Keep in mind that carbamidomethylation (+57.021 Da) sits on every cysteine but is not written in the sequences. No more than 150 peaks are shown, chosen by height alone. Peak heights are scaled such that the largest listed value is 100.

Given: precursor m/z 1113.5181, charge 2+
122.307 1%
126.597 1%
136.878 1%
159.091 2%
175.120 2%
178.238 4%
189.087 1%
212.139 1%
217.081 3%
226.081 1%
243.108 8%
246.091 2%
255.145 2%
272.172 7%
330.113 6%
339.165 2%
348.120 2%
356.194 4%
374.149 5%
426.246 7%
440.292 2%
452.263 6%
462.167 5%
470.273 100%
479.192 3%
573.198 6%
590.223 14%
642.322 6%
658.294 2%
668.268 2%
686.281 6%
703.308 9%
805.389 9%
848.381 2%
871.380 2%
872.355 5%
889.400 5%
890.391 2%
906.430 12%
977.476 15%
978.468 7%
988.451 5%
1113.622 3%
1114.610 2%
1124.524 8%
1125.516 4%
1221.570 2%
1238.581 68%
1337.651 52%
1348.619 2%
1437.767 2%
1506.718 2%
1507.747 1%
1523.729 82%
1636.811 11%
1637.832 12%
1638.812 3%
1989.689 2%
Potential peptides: {"DTMNQLWVNFATYGDPTPR": 0.99}
Calculated monoisotopic mass: 2225.0212 Da | Precursor error: +0.2 ppm | Taxon: Trichoplusia ni | Measured neutral mass: 2225.022 Da
Fragment ions: 175.120 -> y1, 272.172 -> y2, 470.273 -> y4, 642.322 -> y6, 805.389 -> y7, 906.430 -> y8, 977.476 -> y9, 1124.524 -> y10, 1238.581 -> y11, 1337.651 -> y12, 1523.729 -> y13, 1636.811 -> y14, 217.081 -> b2, 348.120 -> b3, 462.167 -> b4, 590.223 -> b5, 703.308 -> b6, 889.400 -> b7, 988.451 -> b8, 255.145 -> y2-NH3, 356.194 -> y3-NH3, 452.263 -> y4-H2O, 1221.570 -> y11-NH3, 1506.718 -> y13-NH3, 330.113 -> b3-H2O, 573.198 -> b5-NH3, 686.281 -> b6-NH3, 871.380 -> b7-H2O, 872.355 -> b7-NH3, 189.087 -> a2, 243.108 -> internal-NQ, 246.091 -> internal-MN, 374.149 -> internal-MNQ, 159.091 -> immonium W

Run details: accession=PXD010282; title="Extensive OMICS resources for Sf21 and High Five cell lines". Species listed for the study: Spodoptera frugiperda and Trichoplusia ni. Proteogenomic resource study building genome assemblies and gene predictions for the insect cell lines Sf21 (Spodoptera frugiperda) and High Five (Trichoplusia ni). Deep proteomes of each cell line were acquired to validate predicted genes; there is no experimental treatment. The sample: strain: High Five; material: cells; extract: tryptic peptides, high pH reversed-phase prefractionated; method: MaxQuant Andromeda peak list, HCD FTMS. Protease: trypsin. Fragment m/z values are singly charged equivalents where a charge could be assigned, and as recorded otherwise.